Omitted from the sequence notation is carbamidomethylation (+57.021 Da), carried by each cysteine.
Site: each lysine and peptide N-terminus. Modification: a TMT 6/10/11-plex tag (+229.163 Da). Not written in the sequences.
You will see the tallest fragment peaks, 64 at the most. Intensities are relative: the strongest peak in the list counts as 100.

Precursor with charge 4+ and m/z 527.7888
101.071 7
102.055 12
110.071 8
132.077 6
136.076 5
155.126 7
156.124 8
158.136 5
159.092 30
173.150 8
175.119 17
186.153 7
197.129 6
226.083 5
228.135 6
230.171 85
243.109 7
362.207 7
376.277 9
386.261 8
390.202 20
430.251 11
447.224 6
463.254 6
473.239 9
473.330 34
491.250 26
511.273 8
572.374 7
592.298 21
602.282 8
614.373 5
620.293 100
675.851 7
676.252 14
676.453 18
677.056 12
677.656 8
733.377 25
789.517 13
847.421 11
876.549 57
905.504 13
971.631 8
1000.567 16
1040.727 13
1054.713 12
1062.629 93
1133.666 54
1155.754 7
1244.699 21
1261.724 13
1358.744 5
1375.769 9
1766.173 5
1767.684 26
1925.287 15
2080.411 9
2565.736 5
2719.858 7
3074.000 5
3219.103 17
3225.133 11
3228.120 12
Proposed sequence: CTELNQAWSSLGKR 99%
Elemental formula: C85[13C]8H152N24[15N]2O27S; Precursor mass error: +0.5 ppm; Intensity explained: 64%; Cleavages seen: 10 of 13; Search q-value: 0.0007; Protein match: Spectrin alpha chain, non-erythrocytic 1 (SPTAN1, Q13813); Position in protein: 1314-1327
Ions assigned: y1+ = 175.12 | y5+ = 789.52 | y6+ = 876.55 | y7+ = 1062.63 | y8+ = 1133.67 | y9+ = 1261.72 | y10+ = 1375.77 | b1+ = 390.20 | b2+ = 491.25 | b3+ = 620.29 | b4+ = 733.38 | b5+ = 847.42 | y3-NH3+ = 572.37 | y5-H2O++ = 386.26 | y9-NH3+ = 1244.70 | y10-NH3+ = 1358.74 | b2-H2O+ = 473.24 | b3-H2O+ = 602.28 | a1+ = 362.21 | a2+ = 463.25 | a3+ = 592.30 | internal-LN = 228.14 | internal-NQ = 243.11 | Q immonium = 101.07 | E immonium = 102.06 | W immonium = 159.09 | tag ion = 230.17

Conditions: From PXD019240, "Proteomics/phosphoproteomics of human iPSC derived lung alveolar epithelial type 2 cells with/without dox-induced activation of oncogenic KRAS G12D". The biological material was derived from Homo sapiens. Digestion was done with trypsin. Data acquired on Q Exactive HF-X. These are deconvoluted peaks, so an ion of higher charge, the precursor included, can appear at its 1+ m/z.